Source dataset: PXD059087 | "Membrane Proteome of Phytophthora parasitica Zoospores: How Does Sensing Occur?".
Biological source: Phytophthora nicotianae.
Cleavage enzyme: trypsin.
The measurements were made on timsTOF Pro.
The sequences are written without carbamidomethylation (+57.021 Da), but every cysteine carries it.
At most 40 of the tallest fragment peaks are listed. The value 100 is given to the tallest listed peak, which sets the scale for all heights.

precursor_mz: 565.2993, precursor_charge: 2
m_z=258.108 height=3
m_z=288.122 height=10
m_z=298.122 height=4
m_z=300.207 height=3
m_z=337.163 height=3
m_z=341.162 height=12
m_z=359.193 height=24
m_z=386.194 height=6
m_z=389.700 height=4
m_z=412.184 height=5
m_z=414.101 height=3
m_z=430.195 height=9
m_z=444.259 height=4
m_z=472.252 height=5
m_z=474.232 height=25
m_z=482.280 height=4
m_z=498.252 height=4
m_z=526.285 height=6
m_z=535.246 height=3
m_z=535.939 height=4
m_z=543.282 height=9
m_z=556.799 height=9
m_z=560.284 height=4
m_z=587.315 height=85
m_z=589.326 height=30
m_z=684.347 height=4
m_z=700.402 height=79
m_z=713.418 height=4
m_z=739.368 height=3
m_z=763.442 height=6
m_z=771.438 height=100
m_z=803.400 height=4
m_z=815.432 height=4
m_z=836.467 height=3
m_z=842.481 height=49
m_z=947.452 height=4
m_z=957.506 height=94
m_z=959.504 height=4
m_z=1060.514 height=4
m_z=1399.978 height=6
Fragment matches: y4 474.232; y5 +L 587.315; y6 +I 700.402; y7 +A 771.438; y8 +A 842.481; y9 +D 957.506; b3 +ATD 288.122; b5 +AA 430.195; b6 +I 543.282; b5-H2O 412.184; int DAA 258.108
Top hit: ATDAAILDSPR, probability 0.99
Modified residues: none
Theoretical neutral mass: 1128.5775 Da
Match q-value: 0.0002
Precursor neutral mass: 1128.584 Da
Order not shown by the fragments: A1-T2, D8-R11